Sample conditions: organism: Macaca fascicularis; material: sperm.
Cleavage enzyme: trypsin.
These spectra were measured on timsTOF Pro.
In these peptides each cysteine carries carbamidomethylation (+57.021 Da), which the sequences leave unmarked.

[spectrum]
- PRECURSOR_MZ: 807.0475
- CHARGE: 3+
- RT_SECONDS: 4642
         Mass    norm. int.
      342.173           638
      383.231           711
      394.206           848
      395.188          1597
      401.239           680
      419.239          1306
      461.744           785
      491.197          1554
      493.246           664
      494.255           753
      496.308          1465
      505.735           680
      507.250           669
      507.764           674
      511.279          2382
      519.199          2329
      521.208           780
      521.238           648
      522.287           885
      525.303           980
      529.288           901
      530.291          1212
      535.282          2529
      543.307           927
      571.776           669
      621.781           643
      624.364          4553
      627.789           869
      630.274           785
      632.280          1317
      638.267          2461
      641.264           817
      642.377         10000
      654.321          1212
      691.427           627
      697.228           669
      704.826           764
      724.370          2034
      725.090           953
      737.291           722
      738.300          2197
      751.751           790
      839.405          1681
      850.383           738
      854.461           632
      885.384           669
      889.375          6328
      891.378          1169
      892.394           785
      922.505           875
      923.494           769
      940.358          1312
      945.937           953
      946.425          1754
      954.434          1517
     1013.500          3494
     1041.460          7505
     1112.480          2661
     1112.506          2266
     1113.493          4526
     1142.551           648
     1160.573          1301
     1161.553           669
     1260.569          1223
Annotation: 419.24 [y_3 +MIR], 724.37 [y_6 +SFA], 839.41 [y_7 +D], 954.43 [y_8 +D], 1041.46 [y_9 +S], 521.24 [y_9++], 1112.51 [y_10 +A], 630.27 [y_11++ +F], 889.38 [y_16++], 945.94 [y_17++ +L], 529.29 [b_5], 642.38 [b_6 +L], 1013.50 [b_10], 1160.57 [b_11 +F], 621.78 [y_11-NH3++], 511.28 [b_5-H2O], 624.36 [b_6-H2O], 1142.55 [b_11-H2O], 401.24 [internal TVTV], 519.20 [internal PGGCF]
Hits: {"QTVTVLPGGCFFASDDSFAMIR": 0.90}
Mods: only the fixed ones
Chemical formula: C107H163N27O33S2
Matched intensity: 51%
Backbone bonds with an ion: 10 of 21
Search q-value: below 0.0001
Precursor neutral mass: 2418.121 Da
Residues whose order the peaks leave open: Q1-V5, P7-C10, S17-A19, M20-R22